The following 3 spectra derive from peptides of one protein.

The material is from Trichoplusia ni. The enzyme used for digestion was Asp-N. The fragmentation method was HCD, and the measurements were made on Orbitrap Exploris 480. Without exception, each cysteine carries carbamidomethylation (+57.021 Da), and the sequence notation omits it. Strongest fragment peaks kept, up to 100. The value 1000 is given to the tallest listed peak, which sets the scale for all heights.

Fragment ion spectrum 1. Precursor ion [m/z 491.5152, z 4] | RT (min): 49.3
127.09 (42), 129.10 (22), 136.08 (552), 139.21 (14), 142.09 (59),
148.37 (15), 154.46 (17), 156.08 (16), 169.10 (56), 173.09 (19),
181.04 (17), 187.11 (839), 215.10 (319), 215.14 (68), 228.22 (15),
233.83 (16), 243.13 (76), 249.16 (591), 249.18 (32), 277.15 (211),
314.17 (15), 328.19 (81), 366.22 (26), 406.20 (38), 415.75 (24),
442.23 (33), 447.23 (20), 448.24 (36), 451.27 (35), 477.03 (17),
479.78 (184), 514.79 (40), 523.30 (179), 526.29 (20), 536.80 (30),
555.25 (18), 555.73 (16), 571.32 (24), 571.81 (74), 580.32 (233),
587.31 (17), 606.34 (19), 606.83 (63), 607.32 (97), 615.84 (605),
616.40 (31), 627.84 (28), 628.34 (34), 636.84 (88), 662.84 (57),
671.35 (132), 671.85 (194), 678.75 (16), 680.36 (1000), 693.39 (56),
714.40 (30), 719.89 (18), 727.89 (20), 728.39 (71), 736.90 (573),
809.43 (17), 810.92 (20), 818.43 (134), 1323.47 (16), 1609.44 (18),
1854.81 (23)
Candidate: DVIYIEANSGAVKRQGRS (0.99)
Identified fragments:
447.23  y4
366.22  y6²⁺
415.75  y7²⁺
451.27  y8²⁺
479.78  y9²⁺
523.30  y10²⁺
580.32  y11²⁺
615.84  y12²⁺
680.36  y13²⁺
736.90  y14²⁺
818.43  y15²⁺
215.10  b2
328.19  b3
714.40  y6-NH3
514.79  y10-NH3²⁺
571.32  y11-H2O²⁺
571.81  y11-NH3²⁺
606.83  y12-H2O²⁺
607.32  y12-NH3²⁺
671.35  y13-H2O²⁺
727.89  y14-H2O²⁺
728.39  y14-NH3²⁺
809.43  y15-H2O²⁺
671.85  b13-H2O²⁺
187.11  a2
215.14  int. IE-CO
243.13  int. IE
249.16  int. IY-CO
277.15  int. IY
314.17  int. IEA
406.20  int. YIE
136.08  Y immonium

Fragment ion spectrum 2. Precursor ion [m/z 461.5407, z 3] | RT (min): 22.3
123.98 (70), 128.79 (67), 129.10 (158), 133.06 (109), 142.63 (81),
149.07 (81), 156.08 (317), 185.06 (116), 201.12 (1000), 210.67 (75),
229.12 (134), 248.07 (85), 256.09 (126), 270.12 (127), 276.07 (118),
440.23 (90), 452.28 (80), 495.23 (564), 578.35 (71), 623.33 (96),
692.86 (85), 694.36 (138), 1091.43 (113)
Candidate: DLDCANAKPQGGH (0.99)
Identified fragments:
156.08  y1
270.12  y3
495.23  y5
623.33  y6
694.36  y7
440.23  y9²⁺
229.12  b2
201.12  a2
248.07  int. DC-CO
276.07  int. DC

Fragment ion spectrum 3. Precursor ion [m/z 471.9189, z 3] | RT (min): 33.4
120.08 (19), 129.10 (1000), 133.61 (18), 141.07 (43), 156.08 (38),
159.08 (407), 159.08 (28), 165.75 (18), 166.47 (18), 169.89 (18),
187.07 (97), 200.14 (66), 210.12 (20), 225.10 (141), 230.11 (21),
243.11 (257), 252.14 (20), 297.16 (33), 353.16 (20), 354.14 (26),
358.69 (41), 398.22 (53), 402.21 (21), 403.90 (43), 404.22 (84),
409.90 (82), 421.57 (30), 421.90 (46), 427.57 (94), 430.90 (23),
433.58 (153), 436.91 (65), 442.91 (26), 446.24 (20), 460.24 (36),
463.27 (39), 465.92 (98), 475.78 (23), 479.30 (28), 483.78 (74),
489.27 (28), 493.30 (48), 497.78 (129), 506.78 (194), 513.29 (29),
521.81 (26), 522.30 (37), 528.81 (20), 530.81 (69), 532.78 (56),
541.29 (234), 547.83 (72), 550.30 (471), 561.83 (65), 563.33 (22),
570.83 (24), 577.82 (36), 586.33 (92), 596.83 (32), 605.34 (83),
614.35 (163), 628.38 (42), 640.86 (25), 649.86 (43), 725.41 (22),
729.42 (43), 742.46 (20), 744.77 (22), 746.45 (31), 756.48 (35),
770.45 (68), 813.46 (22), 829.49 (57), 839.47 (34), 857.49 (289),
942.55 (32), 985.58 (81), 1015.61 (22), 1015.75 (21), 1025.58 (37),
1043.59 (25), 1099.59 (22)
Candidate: DAKSSARILTQHS (0.99)
Identified fragments:
243.11  y2
463.27  y8²⁺
506.78  y9²⁺
1099.59  y10
550.30  y10²⁺
614.35  y11²⁺
409.90  y11³⁺
649.86  y12²⁺
433.58  y12³⁺
187.07  b2
358.69  b7²⁺
942.55  b9
1043.59  b10
522.30  b10²⁺
586.33  b11²⁺
225.10  y2-H2O
353.16  y3-H2O
354.14  y3-NH3
497.78  y9-H2O²⁺
541.29  y10-H2O²⁺
605.34  y11-H2O²⁺
640.86  y12-H2O²⁺
297.16  b3-H2O
1025.58  b10-H2O
513.29  b10-H2O²⁺
577.82  b11-NH3²⁺
159.08  a2
465.92  precursor-H2O³⁺
200.14  int. AK
230.11  int. TQ

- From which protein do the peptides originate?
  RuvB-like helicase (LOC113495045, A0A7E5VM91).

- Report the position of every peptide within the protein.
  DVIYIEANSGAVKRQGRS (189-206), DLDCANAKPQGGH (242-254), DAKSSARILTQHS (439-451).

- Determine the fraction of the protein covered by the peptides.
  44 of 456 residues covered (10%).